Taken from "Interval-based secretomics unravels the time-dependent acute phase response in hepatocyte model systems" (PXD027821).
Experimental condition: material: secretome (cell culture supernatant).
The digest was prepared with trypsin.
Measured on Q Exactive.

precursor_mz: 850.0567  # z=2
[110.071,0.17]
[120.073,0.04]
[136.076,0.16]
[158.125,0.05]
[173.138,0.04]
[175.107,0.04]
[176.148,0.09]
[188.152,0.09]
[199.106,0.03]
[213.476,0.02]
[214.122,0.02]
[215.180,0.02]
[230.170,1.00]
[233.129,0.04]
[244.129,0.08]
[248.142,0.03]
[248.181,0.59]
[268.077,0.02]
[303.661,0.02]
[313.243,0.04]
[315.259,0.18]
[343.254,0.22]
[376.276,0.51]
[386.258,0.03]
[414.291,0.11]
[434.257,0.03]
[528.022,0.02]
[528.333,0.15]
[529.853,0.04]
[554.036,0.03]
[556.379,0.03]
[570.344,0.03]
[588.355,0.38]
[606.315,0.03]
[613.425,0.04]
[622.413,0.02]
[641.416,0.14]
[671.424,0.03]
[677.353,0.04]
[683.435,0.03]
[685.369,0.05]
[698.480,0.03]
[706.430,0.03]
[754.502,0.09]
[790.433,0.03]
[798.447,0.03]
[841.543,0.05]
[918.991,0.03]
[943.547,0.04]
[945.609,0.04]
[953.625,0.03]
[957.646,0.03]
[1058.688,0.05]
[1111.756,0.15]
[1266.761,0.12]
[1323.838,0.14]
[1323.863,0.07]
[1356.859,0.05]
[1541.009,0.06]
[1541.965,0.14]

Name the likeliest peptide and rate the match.
(+229.16)-IANLLK(+229.16)PDK(+229.16) (very high)

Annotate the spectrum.
230.170 whole tag | 315.259 a1 | 343.254 b1 | 376.276 y1 | 414.291 b2 | 528.333 b3 | 529.853 y5(2+) | 556.379 b6(2+) | 570.344 y3-H2O | 588.355 y3 | 613.425 a4 | 641.416 b4 | 698.480 int NLLK(+229.16) | 754.502 b5 | 841.543 precursor-NH3(2+) | 945.609 y4 | 1058.688 y5 | 1111.756 b6 | 1323.838 b8 | 1356.859 y8

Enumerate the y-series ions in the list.
y1, y3, y4, y5 and y8.

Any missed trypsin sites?
Missed sites: 0.

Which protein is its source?
Retinol-binding protein 1 (RBP1, P09455), residues 33 to 41.